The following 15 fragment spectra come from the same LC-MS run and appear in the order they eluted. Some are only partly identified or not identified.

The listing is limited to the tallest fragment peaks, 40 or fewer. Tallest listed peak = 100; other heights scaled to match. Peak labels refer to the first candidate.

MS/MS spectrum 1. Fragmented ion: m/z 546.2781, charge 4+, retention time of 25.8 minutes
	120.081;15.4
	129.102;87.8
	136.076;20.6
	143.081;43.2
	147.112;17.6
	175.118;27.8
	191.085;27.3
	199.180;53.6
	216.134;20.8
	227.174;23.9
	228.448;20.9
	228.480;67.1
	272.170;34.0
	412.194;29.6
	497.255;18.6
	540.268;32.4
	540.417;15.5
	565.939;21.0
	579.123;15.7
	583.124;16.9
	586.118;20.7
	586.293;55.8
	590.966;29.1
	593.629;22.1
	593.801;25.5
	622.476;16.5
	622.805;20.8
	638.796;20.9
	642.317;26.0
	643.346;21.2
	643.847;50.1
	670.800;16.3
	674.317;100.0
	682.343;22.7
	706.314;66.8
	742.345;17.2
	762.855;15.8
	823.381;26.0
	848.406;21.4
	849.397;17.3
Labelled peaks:
y1: 175.118
y4: 497.255
y7: 823.381
y7++: 412.194
y15++: 848.406
y15+++: 565.939
F immonium: 120.081
Interpretation: ATSKVPSAPHFVHPNDHANR (60%)

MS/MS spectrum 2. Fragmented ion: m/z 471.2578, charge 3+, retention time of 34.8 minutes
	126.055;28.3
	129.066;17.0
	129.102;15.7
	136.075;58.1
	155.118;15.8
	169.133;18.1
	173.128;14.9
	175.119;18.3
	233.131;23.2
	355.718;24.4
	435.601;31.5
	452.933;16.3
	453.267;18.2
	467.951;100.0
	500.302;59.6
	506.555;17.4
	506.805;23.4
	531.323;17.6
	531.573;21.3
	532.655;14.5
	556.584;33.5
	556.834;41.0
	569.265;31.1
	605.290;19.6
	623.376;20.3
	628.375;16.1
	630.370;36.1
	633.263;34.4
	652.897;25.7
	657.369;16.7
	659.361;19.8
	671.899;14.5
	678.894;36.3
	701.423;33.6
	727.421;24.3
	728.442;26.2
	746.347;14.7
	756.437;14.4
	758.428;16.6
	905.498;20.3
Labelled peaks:
y1: 175.119
y5: 659.361
y6: 758.428
y7: 905.498
Y immonium: 136.075
Interpretation: LQQHFVAHYLR (90%)
Modified residues: none; Share of listed intensity explained: 13%; From protein: Unconventional myosin-XIX (MYO19, Q96H55)

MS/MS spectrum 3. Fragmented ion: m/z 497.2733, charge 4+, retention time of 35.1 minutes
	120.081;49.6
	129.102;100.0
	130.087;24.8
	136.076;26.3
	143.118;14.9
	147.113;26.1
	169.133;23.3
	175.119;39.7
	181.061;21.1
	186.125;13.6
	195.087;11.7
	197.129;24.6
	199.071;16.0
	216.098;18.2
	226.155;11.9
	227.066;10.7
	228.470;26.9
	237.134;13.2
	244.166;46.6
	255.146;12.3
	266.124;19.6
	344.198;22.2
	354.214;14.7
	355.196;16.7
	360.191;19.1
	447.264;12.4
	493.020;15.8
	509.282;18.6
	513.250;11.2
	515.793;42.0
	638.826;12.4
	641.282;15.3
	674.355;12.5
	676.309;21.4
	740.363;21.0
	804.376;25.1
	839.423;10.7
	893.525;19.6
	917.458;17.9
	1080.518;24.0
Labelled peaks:
y1: 147.113
y2: 244.166
y4: 509.282
y4++: 255.146
y8: 893.525
y8++: 447.264
y9++: 515.793
y9+++: 344.198
y1-H2O: 129.102
y1-NH3: 130.087
y2-H2O: 226.155
y3-H2O: 354.214
y3-NH3: 355.196
b2-H2O: 227.066
b7-H2O: 740.363
b8-H2O: 839.423
b13-NH3++: 674.355
parent-NH3++++: 493.020
Interpretation: EDTQKGVVVHGLTLHQPK (90%)
Modified residues: none; Share of listed intensity explained: 49%; From protein: Kinesin-like protein KIF18A (KIF18A, Q8NI77)
Looks chimeric with: SQPVYIQYSNHR [z=3] - y1 175.119, b2 216.098, y4 513.250, y6 804.376, y7 917.458, y8 1080.518

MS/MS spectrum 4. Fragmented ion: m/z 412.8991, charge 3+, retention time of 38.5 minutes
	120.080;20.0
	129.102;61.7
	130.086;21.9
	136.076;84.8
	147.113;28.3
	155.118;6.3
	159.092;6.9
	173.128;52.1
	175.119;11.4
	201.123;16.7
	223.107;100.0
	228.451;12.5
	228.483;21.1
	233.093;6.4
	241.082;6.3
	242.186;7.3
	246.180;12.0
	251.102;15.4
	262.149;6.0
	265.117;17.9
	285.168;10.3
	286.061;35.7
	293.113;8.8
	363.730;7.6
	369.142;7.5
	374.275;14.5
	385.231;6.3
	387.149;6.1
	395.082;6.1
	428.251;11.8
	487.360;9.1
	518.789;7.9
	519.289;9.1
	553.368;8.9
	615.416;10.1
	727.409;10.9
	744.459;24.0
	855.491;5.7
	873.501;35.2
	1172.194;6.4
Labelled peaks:
y1: 147.113
y2: 246.180
y3: 374.275
y4: 487.360
y5: 615.416
y6: 744.459
y7: 873.501
y8++: 518.789
b2: 201.123
y1-H2O: 129.102
y1-NH3: 130.086
y6-H2O++: 363.730
y7-H2O: 855.491
y7-H2O++: 428.251
a2: 173.128
internal SY-CO: 223.107
internal SY-H2O: 233.093
internal LK: 242.186
internal SY: 251.102
internal YE-CO: 265.117
internal YE: 293.113
internal EEQ-H2O: 369.142
internal EEQ: 387.149
Y immonium: 136.076
y8++ M+1: 519.289
Interpretation: LSYEEQLKVK (99%)
Modified residues: none; Share of listed intensity explained: 77%; From protein: tRNA (uracil-5-)-methyltransferase homolog B (TRMT2B, Q96GJ1)

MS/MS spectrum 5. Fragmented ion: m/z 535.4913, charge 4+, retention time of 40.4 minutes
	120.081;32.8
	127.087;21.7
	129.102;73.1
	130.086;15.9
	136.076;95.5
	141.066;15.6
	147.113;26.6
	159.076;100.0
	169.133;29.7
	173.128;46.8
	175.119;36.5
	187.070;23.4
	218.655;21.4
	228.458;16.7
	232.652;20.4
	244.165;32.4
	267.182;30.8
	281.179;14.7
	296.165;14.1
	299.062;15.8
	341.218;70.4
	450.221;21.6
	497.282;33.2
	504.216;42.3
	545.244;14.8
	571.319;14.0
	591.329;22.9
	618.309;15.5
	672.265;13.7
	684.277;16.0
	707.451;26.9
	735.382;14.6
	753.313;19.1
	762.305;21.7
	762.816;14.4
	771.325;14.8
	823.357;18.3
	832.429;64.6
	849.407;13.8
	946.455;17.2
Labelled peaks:
y1: 147.113
y2: 244.165
y3: 341.218
b2: 187.070
y1-H2O: 129.102
y1-NH3: 130.086
a2: 159.076
Y immonium: 136.076
Interpretation: DAPVDHLGTEHCYDSSAPPK (60%)

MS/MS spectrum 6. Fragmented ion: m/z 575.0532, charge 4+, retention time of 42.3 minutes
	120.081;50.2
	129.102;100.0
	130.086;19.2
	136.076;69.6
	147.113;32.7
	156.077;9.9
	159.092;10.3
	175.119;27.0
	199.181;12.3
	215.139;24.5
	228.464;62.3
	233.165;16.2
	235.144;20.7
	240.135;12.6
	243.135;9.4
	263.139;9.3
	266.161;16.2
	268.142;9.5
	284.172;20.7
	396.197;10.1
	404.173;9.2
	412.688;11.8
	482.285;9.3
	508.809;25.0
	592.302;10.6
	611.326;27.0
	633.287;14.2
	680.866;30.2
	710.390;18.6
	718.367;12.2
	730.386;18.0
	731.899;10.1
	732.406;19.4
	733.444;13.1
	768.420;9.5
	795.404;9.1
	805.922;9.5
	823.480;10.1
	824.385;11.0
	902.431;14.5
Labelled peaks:
y1: 147.113
y2: 284.172
y8++: 508.809
b6++: 412.688
y1-H2O: 129.102
y1-NH3: 130.086
y2-H2O: 266.161
b2-NH3: 240.135
b2-H2O++: 120.081
b6-NH3++: 404.173
W immonium: 159.092
Interpretation: KQWHEDITQDLRNHLVHK (90%)
Modified residues: none; Share of listed intensity explained: 37%; From protein: Histone acetyltransferase p300 (EP300, Q09472)

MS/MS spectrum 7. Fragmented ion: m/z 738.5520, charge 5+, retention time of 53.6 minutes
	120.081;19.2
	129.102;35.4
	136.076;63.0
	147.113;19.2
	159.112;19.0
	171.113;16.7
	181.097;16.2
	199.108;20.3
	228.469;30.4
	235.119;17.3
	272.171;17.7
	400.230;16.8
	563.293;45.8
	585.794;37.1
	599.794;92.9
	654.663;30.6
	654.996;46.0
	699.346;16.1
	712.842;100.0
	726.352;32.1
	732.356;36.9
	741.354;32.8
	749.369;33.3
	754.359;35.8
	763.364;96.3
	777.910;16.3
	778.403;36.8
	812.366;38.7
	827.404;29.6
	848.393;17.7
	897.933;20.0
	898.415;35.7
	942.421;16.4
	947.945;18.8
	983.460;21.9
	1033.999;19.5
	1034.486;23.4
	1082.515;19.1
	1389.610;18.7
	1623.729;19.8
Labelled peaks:
y2: 272.171
y3: 400.230
y4: 563.293
y5: 726.352
y6: 827.404
y7: 942.421
y11: 1389.610
y13: 1623.729
y13++: 812.366
y15++: 898.415
y16++: 947.945
y17++: 983.460
y18++: 1033.999
y19++: 1082.515
b11++: 599.794
b13++: 712.842
b14++: 763.364
b17++: 897.933
b14-H2O++: 754.359
internal AV: 171.113
internal TP-H2O: 181.097
internal TP: 199.108
internal PH: 235.119
Y immonium: 136.076
Interpretation: ERDSERAPASVPETPTAVTAPHSSSWDTYYQPR (90%)
Modified residues: none; Share of listed intensity explained: 65%; From protein: Phosphatidylserine lipase ABHD16A (ABHD16A, O95870)

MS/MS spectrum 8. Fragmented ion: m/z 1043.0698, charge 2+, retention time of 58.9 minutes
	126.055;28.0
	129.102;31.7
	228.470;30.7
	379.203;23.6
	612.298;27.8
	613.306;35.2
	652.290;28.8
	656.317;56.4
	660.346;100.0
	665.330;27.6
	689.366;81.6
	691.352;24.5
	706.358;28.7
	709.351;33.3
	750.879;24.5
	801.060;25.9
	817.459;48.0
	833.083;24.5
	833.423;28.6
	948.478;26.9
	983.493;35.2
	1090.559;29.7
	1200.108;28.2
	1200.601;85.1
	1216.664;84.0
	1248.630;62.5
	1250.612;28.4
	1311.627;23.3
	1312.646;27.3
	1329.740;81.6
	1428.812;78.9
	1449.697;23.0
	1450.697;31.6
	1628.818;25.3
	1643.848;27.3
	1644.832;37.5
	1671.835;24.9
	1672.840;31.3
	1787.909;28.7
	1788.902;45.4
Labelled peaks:
y11: 1216.664
y12: 1329.740
y13: 1428.812
a2: 129.102
Interpretation: GVAENSVVISNGDINLSLRK (60%)

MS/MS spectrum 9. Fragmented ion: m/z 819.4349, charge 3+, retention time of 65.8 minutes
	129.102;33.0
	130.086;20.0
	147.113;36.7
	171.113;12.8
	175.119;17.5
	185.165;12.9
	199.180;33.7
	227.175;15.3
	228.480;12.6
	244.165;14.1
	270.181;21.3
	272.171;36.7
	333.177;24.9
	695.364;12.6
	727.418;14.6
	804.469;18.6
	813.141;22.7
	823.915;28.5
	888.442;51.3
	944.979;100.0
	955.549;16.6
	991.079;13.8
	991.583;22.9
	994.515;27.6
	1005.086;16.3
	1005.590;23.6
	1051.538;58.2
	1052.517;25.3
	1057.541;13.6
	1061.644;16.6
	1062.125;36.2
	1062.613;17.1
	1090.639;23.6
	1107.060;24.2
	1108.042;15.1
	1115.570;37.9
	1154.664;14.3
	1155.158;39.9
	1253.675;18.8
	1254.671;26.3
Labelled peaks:
y1: 175.119
y11++: 695.364
y13++: 823.915
y14++: 888.442
y15++: 944.979
y16++: 994.515
y17++: 1051.538
y18++: 1115.570
b2: 227.175
y18-NH3++: 1107.060
a2: 199.180
Interpretation: LLQNVLEQEQEQVLYSRPNR (90%)
Modified residues: none; Share of listed intensity explained: 40%; From protein: Nesprin-1 (SYNE1, Q8NF91)

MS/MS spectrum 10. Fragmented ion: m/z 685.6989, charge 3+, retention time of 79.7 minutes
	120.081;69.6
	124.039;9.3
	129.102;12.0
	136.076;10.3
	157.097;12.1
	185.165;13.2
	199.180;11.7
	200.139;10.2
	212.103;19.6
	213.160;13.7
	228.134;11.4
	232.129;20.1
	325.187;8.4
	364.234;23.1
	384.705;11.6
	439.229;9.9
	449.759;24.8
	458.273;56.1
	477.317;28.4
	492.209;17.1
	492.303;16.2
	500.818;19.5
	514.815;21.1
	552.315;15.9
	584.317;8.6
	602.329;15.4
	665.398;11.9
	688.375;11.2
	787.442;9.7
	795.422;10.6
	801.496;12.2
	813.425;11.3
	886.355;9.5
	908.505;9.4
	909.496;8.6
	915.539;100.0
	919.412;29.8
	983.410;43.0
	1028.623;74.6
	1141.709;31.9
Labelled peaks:
y9: 915.539
y9++: 458.273
y10: 1028.623
y10++: 514.815
y9-NH3++: 449.759
y13-NH3++: 688.375
internal NL-CO: 200.139
internal NL: 228.134
F immonium: 120.081
Y immonium: 136.076
Interpretation: KFNWSSYNLIILGLAGCR (60%)

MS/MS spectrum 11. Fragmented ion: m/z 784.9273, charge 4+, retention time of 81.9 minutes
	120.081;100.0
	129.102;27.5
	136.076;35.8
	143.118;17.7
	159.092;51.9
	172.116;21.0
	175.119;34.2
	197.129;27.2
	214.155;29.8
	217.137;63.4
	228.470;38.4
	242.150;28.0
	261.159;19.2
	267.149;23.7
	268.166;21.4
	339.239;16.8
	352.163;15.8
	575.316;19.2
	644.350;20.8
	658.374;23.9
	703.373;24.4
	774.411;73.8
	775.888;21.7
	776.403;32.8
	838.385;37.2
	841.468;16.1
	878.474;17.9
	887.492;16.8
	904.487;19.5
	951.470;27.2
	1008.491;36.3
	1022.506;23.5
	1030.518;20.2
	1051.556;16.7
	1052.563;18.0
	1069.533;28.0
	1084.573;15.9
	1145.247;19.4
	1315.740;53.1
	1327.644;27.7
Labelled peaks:
y7: 878.474
y11: 1315.740
y11++: 658.374
b10: 1069.533
y1-H2O: 129.102
Y immonium: 136.076
W immonium: 159.092
Interpretation: LISHM[Oxidation]GSVVEWVTPLGVPVIQPYRLDSK (60%)

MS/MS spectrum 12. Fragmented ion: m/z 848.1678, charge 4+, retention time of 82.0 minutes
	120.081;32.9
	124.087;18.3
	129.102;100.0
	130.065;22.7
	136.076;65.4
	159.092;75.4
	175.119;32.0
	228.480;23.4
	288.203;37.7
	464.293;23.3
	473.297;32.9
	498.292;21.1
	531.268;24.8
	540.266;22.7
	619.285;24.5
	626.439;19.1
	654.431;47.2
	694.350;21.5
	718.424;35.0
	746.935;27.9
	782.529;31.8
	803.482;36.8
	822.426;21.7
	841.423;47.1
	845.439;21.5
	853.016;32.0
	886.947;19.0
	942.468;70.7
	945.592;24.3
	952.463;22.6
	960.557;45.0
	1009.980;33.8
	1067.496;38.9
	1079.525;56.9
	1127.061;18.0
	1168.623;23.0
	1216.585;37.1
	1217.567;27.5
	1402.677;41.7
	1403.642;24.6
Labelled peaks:
y6: 619.285
b20++: 1127.061
y1-H2O: 129.102
y25-H2O++: 1402.677
F immonium: 120.081
Y immonium: 136.076
Interpretation: LDPLESSRDFLSHGLNQTLEYNLQGPGNM[Oxidation]K (60%)

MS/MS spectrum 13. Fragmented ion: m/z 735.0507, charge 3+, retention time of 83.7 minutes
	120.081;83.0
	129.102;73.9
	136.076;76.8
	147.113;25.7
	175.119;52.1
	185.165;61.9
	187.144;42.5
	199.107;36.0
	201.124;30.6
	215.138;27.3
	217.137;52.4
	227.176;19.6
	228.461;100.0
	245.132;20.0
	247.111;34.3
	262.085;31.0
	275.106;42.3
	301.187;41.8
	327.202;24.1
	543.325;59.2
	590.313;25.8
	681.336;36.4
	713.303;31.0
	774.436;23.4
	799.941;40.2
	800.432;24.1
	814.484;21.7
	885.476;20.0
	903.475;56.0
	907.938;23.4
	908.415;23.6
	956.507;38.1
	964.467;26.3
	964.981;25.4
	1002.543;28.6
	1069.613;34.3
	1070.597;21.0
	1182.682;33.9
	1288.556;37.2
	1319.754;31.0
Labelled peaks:
y1: 147.113
y6: 590.313
y8: 774.436
y9: 903.475
y10: 1002.543
y15++: 799.941
b3: 327.202
y1-H2O: 129.102
y9-H2O: 885.476
a2: 185.165
Interpretation: VLNMM[Oxidation]PEEKLVEALAAATEK (50%); or VLNM[Oxidation]MPEEKLVEALAAATEK (40%)
From protein: Tudor-interacting repair regulator protein (NUDT16L1, Q9BRJ7)

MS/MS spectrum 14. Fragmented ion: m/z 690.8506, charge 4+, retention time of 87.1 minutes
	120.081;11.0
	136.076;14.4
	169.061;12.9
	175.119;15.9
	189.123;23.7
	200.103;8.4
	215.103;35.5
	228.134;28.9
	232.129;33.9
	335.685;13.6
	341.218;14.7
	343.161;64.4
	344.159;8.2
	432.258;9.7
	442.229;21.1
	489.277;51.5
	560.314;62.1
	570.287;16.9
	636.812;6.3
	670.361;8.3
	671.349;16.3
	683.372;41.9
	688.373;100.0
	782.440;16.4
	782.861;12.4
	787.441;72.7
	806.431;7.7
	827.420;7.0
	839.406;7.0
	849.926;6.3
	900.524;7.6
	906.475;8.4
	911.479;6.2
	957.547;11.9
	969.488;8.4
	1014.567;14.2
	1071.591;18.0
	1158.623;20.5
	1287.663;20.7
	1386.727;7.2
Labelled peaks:
y1: 175.119
y6: 806.431
y7: 969.488
b11++: 636.812
b13++: 782.861
b14++: 839.406
F immonium: 120.081
Y immonium: 136.076
Interpretation: ARAVDLMTHNYYELLYAFHIYR picked at isotope +1 (90%)
Modified residues: none; Share of listed intensity explained: 10%

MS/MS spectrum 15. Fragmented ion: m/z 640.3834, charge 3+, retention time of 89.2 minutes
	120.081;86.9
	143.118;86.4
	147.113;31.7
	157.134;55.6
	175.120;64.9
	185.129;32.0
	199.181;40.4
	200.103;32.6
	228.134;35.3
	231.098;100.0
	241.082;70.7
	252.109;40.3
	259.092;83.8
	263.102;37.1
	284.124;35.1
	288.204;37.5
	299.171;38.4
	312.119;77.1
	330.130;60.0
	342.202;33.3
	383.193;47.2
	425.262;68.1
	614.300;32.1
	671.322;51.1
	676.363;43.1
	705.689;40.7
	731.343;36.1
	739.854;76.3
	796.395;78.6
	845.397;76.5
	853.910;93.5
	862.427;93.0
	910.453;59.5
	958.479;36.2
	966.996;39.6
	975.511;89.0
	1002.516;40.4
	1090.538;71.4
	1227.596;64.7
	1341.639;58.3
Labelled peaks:
y1: 147.113
b2: 263.102
F immonium: 120.081
Interpretation: FDILVTTPNRLIYLLK (60%)

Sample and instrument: organism=Homo sapiens. The sample: strain: HEK-293T; material: nuclear extract; extract: mNeonGreen-Trap immunoprecipitation. The protease used was trypsin. Acquisition details: instrument Orbitrap Exploris 480, fragmentation HCD.